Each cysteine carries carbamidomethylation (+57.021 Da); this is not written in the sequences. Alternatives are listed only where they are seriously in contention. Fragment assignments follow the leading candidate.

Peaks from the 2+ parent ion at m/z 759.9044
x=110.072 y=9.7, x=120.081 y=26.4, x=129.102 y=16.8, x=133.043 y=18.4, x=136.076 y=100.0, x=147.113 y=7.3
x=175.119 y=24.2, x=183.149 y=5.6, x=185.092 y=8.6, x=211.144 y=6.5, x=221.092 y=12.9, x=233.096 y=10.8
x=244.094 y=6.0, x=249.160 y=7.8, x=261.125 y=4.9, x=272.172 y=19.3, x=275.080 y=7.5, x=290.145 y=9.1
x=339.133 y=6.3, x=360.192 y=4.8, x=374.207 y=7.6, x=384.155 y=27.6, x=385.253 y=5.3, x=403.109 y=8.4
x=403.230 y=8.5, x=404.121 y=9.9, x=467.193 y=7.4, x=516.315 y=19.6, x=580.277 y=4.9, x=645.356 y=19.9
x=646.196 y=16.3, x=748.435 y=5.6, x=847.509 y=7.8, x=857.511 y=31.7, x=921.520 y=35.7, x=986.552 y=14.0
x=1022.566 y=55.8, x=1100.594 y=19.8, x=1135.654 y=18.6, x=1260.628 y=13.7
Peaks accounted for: 175.119 = y1; 272.172 = y2; 385.253 = y3; 921.520 = y7; 1022.566 = y8; 1135.654 = y9; 221.092 = b2; 384.155 = b3; 580.277 = b5-18; 183.149 = int(IP-28); 211.144 = int(IP); 261.125 = int(YP); 374.207 = int(PYL); 136.076 = immonium Y
Putative IDs:
  YGYLTYPYLIPR (confidence 99%)
Precursor error: +1.6 ppm; Matched intensity: 51%; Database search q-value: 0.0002; Measured neutral mass: 1517.794 Da
Probably mixed in: EMCNEVLELIDR/2 at m/z 760.86, with 290.145 = y2; 403.230 = y3; 516.315 = y4; 645.356 = y5; 857.511 = y7; 986.552 = y8; 1100.594 = y9; 1260.628 = y10

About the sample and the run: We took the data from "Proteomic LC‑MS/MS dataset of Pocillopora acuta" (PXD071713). Taxonomy: Pocillopora acuta. Experimental condition: material: whole larvae (pool of 10); time: stage 4 settler. Enzymatic digestion was performed using trypsin. Instrument and fragmentation method: Q Exactive HF, HCD.